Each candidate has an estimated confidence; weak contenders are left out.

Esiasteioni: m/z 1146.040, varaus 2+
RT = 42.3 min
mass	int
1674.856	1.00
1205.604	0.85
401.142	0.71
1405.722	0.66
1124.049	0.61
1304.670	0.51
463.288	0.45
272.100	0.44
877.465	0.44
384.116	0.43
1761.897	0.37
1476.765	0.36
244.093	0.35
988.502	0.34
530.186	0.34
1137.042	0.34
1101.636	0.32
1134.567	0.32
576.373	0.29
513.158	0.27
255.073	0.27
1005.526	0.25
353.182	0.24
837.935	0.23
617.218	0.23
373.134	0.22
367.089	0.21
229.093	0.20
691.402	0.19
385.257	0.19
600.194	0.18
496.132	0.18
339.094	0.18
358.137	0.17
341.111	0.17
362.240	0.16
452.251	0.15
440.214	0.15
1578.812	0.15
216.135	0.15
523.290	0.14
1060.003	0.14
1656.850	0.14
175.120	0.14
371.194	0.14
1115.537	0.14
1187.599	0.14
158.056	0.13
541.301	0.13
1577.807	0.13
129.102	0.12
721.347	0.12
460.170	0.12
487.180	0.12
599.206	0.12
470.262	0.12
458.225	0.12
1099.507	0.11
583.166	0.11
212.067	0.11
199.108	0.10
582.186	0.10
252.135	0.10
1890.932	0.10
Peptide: (carb)-NNEESPTATVAEQGEDITSKK
ID confidence: confident
Chemical formula: C92H151N27O41 | Monoisotopic mass: 2290.0561 Da | Matched intensity: 74% | Cleavages seen: 17 of 20 | Protein's organism: Homo sapiens | Neutral mass: 2290.065 Da
Peaks accounted for: 1674.856 is y16; 1205.604 is y11; 401.142 is b3; 1405.722 is y13; 1304.670 is y12; 463.288 is y4; 272.100 is b2; 877.465 is y8; 384.116 is b3-NH3; 1761.897 is y17; 1476.765 is y14; 244.093 is internal NE; 988.502 is y9-NH3; 530.186 is b4; 1137.042 is prec-H2O(2+); 1134.567 is y10; 576.373 is y5; 513.158 is b4-NH3; 255.073 is b2-NH3; 1005.526 is y9; 837.935 is y16(2+); 617.218 is b5; 373.134 is internal NEE; 691.402 is y6; 600.194 is b5-NH3; 362.240 is y3; 1578.812 is y15 isotope; 216.135 is internal SK; 1656.850 is y16-H2O; 371.194 is internal PTAT; 1187.599 is y11-H2O; 158.056 is b1; 541.301 is internal PTATVA; 1577.807 is y15; 129.102 is y1-H2O; 460.170 is internal NEES; 599.206 is b5-H2O; 470.262 is internal PTATV; 199.108 is internal PT; 1890.932 is y18

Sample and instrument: Species: Homo sapiens. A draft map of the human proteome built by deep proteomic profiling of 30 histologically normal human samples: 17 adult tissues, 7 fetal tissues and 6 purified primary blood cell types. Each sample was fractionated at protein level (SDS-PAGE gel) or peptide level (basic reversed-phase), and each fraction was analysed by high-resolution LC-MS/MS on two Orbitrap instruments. Experimental condition: clinical group: histologically normal; time: adult; material: CD4+ T cells; extract: basic reversed-phase peptide fractionation; method: basic reversed-phase fractionation, LTQ Orbitrap Elite; fraction: 05. Protein digestion was performed with trypsin. Fragmentation type: HCD.